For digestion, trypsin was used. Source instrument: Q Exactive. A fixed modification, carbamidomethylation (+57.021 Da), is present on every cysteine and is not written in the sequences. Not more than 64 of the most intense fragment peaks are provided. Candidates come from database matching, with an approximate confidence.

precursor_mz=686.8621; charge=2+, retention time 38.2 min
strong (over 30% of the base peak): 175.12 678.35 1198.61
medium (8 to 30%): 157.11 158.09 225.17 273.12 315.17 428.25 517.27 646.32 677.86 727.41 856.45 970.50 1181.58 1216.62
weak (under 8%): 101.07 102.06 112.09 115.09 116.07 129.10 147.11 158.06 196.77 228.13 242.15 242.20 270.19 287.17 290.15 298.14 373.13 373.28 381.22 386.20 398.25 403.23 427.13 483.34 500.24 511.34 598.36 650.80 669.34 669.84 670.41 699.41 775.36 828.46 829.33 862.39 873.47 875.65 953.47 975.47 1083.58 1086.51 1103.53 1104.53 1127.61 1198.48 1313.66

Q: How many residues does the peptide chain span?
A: Peptide length = 11 residues.

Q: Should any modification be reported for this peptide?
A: No, there is none to report.

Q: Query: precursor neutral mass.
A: 1371.710 Da [(m/z − 1.00728) × 2].

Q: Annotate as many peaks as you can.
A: y1 at 175.12, prec-NH3++ at 678.35, b10 at 1198.61, y4 at 517.27, b6 at 727.41, b7 at 856.45, b8 at 970.50, y10 at 1216.62, prec-H2O++ at 677.86, y5 at 646.32, y2-NH3 at 273.12, b10-NH3 at 1181.58, y1-NH3 at 158.09, y1-H2O at 157.11, imm R-NH3 at 112.09, y8 at 975.47, b4 at 511.34, b3 at 398.25, y7 at 862.39, b9 at 1083.58, a4 at 483.34, y3-NH3 at 386.20, b5 at 598.36, a7 at 828.46, a6 at 699.41, y9 13C at 1104.53, y9 at 1103.53, y4-NH3 at 500.24, b2 at 270.19, b8-NH3 at 953.47, y6 at 775.36, y2 at 290.15, y9-NH3 at 1086.51, a2 at 242.20, EEN internal at 373.13, imm E at 102.06, NL internal at 228.13, b3-NH3 at 381.22, LQ internal at 242.15, imm Q at 101.07, y3 at 403.23

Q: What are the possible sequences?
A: RLQLSEENLDR - confident

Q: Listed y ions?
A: y1, y2, y3, y4, y5, y6, y7, y8, y9 and y10.

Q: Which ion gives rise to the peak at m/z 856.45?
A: The annotation at m/z 856.45 is b7, which stands for the first 7 residues (RLQLSEE), charge 1+.